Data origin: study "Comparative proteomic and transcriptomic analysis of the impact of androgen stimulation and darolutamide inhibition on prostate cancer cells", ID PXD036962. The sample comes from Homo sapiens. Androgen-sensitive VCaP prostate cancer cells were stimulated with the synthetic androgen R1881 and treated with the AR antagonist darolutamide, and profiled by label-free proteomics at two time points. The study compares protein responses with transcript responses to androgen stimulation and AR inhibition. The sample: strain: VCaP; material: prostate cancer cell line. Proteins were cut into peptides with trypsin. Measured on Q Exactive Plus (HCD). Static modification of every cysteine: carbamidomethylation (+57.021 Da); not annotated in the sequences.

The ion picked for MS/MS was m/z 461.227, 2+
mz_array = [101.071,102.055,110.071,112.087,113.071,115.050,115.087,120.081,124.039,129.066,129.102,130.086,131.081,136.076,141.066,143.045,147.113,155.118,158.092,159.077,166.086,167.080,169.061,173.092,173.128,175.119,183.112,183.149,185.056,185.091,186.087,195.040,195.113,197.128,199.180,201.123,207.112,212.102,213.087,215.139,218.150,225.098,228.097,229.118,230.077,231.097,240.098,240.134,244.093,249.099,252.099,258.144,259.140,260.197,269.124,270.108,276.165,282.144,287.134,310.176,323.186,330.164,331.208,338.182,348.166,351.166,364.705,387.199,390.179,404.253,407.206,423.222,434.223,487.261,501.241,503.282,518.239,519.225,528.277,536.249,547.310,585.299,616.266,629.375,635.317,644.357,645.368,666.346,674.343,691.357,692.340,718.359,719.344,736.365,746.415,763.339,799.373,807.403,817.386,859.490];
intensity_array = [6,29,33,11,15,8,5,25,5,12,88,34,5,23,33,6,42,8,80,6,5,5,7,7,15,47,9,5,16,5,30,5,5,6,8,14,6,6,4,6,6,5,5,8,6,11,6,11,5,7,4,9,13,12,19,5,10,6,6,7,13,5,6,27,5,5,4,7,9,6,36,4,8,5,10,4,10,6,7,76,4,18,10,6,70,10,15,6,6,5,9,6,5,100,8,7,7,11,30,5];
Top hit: NATVEMTR (confidence 99%)
Mods: none | Calculated monoisotopic mass: 920.4386 Da | Share of listed intensity explained: 41% | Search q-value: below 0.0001 | From protein: Mothers against decapentaplegic homolog 2 (SMAD2, Q15796) | Location: 322-329 | Species: Homo sapiens
What each peak is:
102.055: imm. E
112.087: imm. R-NH3
158.092: a2
169.061: b2-NH3
175.119: y1
186.087: b2
259.140: a3
269.124: b3-H2O
270.108: b3-NH3
276.165: y2
287.134: b3
330.164: internal TVE
390.179: y3-NH3
407.206: y3
518.239: y4-H2O
519.225: y4-NH3
536.249: y4
635.317: y5
718.359: y6-H2O
719.344: y6-NH3
736.365: y6
807.403: y7